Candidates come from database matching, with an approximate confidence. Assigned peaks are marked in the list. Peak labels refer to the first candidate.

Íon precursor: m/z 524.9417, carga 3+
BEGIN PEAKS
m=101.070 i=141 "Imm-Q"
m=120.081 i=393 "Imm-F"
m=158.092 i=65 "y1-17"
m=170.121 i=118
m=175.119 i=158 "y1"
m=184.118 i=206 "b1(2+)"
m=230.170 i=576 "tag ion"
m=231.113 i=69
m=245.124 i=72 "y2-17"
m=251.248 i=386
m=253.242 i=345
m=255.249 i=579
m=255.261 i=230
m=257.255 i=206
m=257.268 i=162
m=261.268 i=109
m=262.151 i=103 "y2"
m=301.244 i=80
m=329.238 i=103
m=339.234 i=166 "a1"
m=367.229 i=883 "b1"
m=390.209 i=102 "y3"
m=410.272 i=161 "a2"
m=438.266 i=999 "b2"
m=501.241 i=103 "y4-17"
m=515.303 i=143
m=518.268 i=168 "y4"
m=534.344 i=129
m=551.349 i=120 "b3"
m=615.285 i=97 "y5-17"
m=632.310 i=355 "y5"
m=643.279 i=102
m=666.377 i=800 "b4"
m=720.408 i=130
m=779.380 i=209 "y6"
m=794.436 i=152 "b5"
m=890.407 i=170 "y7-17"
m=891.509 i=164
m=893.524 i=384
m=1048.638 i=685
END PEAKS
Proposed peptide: (+229.16)-HAIDQFNQQSR
Match probability: 99%
Theoretical neutral mass: 1571.8007 Da; Error: +1.6 ppm; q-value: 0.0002

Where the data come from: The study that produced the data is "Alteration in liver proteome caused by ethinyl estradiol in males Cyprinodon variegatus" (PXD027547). The sample derives from Cyprinodon variegatus. Experimental condition: run type: fraction series; material: liver; sex: male; TMT mix: 5 ethinyl estradiol 100 ng/L pools and 5 solvent control (DMSO) pools; time: 7 days exposure. Proteins were cut into peptides with trypsin. Spectra were acquired on LTQ Orbitrap Elite.